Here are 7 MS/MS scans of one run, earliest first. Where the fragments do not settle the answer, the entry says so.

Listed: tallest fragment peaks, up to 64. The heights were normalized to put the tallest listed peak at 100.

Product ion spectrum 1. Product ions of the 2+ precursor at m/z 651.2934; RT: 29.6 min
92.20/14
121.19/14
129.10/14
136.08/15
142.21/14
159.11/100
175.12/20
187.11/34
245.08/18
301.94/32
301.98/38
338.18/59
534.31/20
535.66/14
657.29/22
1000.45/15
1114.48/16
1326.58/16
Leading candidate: SVDEGGVGFDYR selected as M+1
Match probability: 80%
Runners-up: something else [20%]
Fragment ions:
- y1, 175.12
- y2, 338.18
- y5, 657.29
- y10, 1114.48
- b2, 187.11
- a2, 159.11
- internal DE, 245.08
- imm(Y), 136.08

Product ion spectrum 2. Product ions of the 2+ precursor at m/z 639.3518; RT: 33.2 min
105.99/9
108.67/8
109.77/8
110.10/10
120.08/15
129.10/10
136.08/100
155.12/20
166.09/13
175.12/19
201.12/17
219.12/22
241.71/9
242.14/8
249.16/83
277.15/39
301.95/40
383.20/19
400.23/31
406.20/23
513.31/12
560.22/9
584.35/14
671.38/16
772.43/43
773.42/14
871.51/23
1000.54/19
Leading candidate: YLEVTSALPAGR selected as M+1
Match probability: 99%
Fragment ions:
- y1, 175.12
- y4, 400.23
- y5, 513.31
- y6, 584.35
- y7, 671.38
- y8, 772.43
- y9, 871.51
- y10, 1000.54
- b2, 277.15
- b3, 406.20
- y4-17, 383.20
- a2, 249.16
- internal VT, 201.12
- imm(Y), 136.08

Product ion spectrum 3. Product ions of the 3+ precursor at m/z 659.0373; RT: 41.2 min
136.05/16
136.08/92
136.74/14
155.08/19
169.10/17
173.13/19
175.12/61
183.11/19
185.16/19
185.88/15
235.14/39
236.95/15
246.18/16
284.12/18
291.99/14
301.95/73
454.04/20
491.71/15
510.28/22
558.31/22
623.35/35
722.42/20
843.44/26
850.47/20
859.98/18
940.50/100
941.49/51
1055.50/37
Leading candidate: VPANQLVQLAPGEVFVHR selected as M+1
Match probability: 90%
Fragment ions:
- y1, 175.12
- y4, 558.31
- y7, 843.44
- y8, 940.50
- b5, 510.28
- b6, 623.35
- b7, 722.42
- b8, 850.47
- internal PGE, 284.12

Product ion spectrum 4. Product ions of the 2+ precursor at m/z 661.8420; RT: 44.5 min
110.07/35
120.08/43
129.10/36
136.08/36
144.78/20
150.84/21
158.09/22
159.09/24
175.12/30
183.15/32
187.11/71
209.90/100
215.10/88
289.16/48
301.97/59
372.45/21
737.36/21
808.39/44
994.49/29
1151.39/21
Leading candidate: DVISVAFSVDNR selected as M+1
Match probability: 99%
Fragment ions:
- y1, 175.12
- y2, 289.16
- y6, 737.36
- y7, 808.39
- y9, 994.49
- b2, 215.10
- y1-17, 158.09
- a2, 187.11
- imm(F), 120.08

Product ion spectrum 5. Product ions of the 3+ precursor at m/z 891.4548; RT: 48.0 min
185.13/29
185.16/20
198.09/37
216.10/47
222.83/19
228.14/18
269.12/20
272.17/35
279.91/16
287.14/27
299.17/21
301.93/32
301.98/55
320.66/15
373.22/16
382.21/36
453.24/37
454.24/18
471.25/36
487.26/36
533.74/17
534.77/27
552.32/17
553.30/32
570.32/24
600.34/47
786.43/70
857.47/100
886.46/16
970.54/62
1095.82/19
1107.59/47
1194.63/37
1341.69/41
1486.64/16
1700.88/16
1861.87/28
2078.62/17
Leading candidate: ALNTAVIGASTDSEFSHLAWINTPR selected as M+1
Match probability: 99%
Fragment ions:
- y2, 272.17
- y3, 373.22
- y4, 487.26
- y5, 600.34
- y6, 786.43
- y7, 857.47
- y8, 970.54
- y9, 1107.59
- y10, 1194.63
- y11, 1341.69
- b2, 185.13
- b3, 299.17
- b5, 471.25
- b6, 570.32
- b4-18, 382.21
- b5-18, 453.24
- b6-18, 552.32
- b6-17, 553.30
- internal NT-18, 198.09
- internal NT, 216.10
- internal NTA-18, 269.12
- internal NTA, 287.14

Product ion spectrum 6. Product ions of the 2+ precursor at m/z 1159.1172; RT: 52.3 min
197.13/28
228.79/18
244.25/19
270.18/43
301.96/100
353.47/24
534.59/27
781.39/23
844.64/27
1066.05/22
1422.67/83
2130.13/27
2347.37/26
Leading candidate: GVLVSPVLEPGATTVDAYFPAGR selected as M+1
Match probability: 60%
Runners-up: something else [40%]
Fragment ions:
- y7, 781.39
- y14, 1422.67
- b3, 270.18

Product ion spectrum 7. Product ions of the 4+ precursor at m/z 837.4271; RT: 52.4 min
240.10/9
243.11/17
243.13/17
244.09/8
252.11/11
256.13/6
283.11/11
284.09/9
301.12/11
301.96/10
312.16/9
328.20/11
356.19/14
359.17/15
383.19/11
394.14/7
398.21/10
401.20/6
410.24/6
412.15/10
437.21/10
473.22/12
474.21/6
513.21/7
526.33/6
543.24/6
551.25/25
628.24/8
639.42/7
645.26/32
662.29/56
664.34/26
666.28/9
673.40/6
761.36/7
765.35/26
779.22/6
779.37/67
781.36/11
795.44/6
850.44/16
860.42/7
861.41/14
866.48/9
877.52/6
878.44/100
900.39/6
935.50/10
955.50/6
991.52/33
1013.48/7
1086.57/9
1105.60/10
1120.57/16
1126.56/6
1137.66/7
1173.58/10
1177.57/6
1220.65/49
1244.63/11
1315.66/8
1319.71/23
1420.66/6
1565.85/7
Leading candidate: DLTAAQAQIEVVTTAVN(deam)GFTAASGYAGALGVHNK
Match probability: 50%
Runners-up: something else [50%]
Fragment ions:
- y3, 398.21
- y8, 795.44
- y9, 866.48
- y11, 1086.57
- y12, 1173.58
- y13, 1244.63
- y14, 1315.66
- b4, 401.20
- b3-18, 312.16
- b4-18, 383.19

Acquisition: The study's record names Hordeum vulgare and Rhizopus arrhizus. Brewer's spent grain, a brewing side stream, was fermented in solid state with the edible fungus Rhizopus oryzae to make a protein-rich extract for food use. Proteomics characterised the protein composition of raw and fermented spent grain and of protein extracts made from fermented and non-fermented grain, including different fermentation times. Recorded for this sample: treatment: solid-state fermentation with Rhizopus oryzae. The peptides result from digestion with trypsin. Run on Q Exactive HF, fragmented with HCD.